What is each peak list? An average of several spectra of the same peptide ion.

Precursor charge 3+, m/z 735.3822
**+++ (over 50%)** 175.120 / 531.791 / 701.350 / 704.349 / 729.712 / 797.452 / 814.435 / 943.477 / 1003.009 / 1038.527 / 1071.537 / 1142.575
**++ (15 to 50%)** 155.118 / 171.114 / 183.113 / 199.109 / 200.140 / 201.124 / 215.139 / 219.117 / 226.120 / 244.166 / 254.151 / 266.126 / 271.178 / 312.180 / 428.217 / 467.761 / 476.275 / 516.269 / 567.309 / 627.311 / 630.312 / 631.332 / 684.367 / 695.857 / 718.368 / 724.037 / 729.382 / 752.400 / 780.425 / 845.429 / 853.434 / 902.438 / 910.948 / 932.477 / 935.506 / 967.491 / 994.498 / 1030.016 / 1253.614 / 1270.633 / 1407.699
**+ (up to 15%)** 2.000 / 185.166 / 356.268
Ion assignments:
175.120,y1 +R
312.180,y2 +H
516.269,y4 +GF
630.312,y5 +N
701.350,y6 +A
814.435,y7 +L
943.477,y8 +E
1071.537,y9 +Q
1142.575,y10 +A
1270.633,y11 +Q
1407.699,y12 +H
704.349,y12++
853.434,y15++ +NAI
910.948,y16++ +D
967.491,y17++ +I
1003.009,y18++ +A
1038.527,y19++ +A
200.140,b2 +KA
271.178,b3 +A
684.367,b7
797.452,b8 +I
467.761,b9++ +H
531.791,b10++ +Q
567.309,b11++ +A
631.332,b12++ +Q
695.857,b13++ +E
752.400,b14++ +L
1253.614,y11-NH3
627.311,y11-NH3++
902.438,y16-NH3++
994.498,y18-NH3++
1030.016,y19-NH3++
183.113,b2-NH3
254.151,b3-NH3
780.425,b8-NH3
729.382,precursor-H2O+++
729.712,precursor-NH3+++
266.126,internal HQ
428.217,internal ELAN
Top candidate: KAAIDNAIHQAQELANGFHR (almost certain)
PTMs: none | Elemental formula: C95H150N32O29 | Share of listed intensity explained: 82% | From protein: Uncharacterized protein YggE (yggE, P0ADS6) | Organism: Escherichia coli | Residues whose order the peaks leave open: N6-A7, G17-F18

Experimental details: The sample comes from Escherichia coli. Fragmentation | HCD.